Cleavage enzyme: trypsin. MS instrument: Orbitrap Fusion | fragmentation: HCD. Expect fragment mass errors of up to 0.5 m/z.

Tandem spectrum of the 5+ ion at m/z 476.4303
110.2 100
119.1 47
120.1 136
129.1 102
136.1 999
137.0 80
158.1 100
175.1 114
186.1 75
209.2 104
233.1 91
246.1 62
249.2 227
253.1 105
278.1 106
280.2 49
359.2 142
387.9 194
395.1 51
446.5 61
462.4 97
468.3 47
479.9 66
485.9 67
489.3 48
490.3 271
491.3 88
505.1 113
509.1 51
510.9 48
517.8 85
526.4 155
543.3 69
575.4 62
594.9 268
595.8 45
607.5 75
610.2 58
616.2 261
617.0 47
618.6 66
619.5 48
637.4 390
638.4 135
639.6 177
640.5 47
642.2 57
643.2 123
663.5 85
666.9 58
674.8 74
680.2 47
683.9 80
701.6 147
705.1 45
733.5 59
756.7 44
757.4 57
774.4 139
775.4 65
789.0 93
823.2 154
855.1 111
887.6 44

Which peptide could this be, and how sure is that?
  LYNAAHDQGMKDM[+15.9949]LHFMIAR (almost certain, 98%)

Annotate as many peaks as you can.
H immonium (110.2) | F immonium (120.1) | Y immonium (136.1) | y1-NH3+ (158.1) | y1+ (175.1) | y2+ (246.1) | a2+ (249.2) | y3+ (359.2) | y6++ (387.9) | b9++ (485.9) | y4+ (490.3) | y4+ 13C (491.3) | y8++ (517.8) | y15+++ (616.2) | y5+ (637.4) | y5+ 13C (638.4) | y10++ or y16+++ (639.6) | y18+++ (701.6) | y11++ (705.1) | y12++ (733.5) | y6+ (774.4) | y6+ 13C (775.4) | y14++ (855.1) | y7+ (887.6)

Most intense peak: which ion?
You are looking at Y immonium at m/z 136.1, which corresponds to the immonium ion of tyrosine.

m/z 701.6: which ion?
The peak at m/z 701.6 comes from y18+++, that is, the last 18 residues (NAAHDQGMKDMLHFMIAR), charge 3+.